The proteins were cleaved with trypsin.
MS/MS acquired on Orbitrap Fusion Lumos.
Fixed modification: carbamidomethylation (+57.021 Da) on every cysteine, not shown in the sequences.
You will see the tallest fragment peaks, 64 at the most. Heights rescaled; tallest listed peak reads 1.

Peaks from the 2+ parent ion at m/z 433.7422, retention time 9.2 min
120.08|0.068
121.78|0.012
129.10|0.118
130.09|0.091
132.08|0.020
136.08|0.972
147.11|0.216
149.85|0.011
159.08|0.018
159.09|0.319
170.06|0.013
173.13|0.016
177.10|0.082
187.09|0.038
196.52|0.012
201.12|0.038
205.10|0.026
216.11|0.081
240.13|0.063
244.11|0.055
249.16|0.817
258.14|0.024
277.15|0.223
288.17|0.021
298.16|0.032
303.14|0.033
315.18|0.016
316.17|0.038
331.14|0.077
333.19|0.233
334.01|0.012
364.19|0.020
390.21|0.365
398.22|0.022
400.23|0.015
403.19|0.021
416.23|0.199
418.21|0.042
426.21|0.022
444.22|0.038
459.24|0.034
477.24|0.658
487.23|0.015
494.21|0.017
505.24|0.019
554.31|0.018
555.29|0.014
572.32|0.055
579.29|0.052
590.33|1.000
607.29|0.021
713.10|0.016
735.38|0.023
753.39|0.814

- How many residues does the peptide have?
  Number of residues: 7.

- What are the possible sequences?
  IYLSGWK
Chance of being right: 99%

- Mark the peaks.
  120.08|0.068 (unknown)
121.78|0.012 (unknown)
129.10|0.118 (y1-H2O)
130.09|0.091 (y1-NH3)
132.08|0.020 (unknown)
136.08|0.972 (immonium Y)
147.11|0.216 (y1)
149.85|0.011 (unknown)
159.08|0.018 (unknown)
159.09|0.319 (immonium W)
170.06|0.013 (unknown)
173.13|0.016 (internal LS-CO)
177.10|0.082 (unknown)
187.09|0.038 (unknown)
196.52|0.012 (unknown)
201.12|0.038 (internal LS)
205.10|0.026 (unknown)
216.11|0.081 (internal GW-CO)
240.13|0.063 (internal LSG-H2O)
244.11|0.055 (internal GW)
249.16|0.817 (a2)
258.14|0.024 (internal LSG)
277.15|0.223 (b2)
288.17|0.021 (unknown)
298.16|0.032 (unknown)
303.14|0.033 (unknown)
315.18|0.016 (unknown)
316.17|0.038 (y2-NH3)
331.14|0.077 (internal SGW)
333.19|0.233 (y2)
334.01|0.012 (unknown)
364.19|0.020 (internal YLS)
390.21|0.365 (y3)
398.22|0.022 (unknown)
400.23|0.015 (unknown)
403.19|0.021 (unknown)
416.23|0.199 (unknown)
418.21|0.042 (unknown)
426.21|0.022 (unknown)
444.22|0.038 (internal LSGW)
459.24|0.034 (y4-H2O)
477.24|0.658 (y4)
487.23|0.015 (unknown)
494.21|0.017 (unknown)
505.24|0.019 (unknown)
554.31|0.018 (unknown)
555.29|0.014 (unknown)
572.32|0.055 (y5-H2O)
579.29|0.052 (unknown)
590.33|1.000 (y5)
607.29|0.021 (unknown)
713.10|0.016 (unknown)
735.38|0.023 (y6-H2O)
753.39|0.814 (y6)

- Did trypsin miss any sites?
  No, none.